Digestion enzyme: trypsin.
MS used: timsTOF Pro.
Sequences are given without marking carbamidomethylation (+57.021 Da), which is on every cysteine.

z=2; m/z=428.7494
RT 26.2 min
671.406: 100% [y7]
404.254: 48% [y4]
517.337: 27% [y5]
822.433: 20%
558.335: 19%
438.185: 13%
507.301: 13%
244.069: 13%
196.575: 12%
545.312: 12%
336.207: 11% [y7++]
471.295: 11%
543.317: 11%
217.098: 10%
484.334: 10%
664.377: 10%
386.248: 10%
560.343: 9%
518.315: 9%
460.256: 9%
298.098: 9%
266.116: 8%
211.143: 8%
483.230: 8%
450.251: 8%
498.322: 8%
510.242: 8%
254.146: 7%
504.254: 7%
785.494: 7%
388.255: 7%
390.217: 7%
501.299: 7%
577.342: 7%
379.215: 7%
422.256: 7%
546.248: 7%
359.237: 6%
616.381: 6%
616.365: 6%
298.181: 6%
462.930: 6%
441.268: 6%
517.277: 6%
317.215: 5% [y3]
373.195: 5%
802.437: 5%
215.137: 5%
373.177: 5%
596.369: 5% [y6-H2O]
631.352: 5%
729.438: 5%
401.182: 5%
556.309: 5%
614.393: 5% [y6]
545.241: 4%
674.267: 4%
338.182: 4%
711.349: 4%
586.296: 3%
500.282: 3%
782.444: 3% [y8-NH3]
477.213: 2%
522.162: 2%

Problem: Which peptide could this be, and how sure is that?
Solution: GQGPLSGLK
Confidence in the match: 99%

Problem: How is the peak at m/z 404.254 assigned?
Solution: The peak at m/z 404.254 comes from y4, that is, the last 4 residues (SGLK), charge 1+.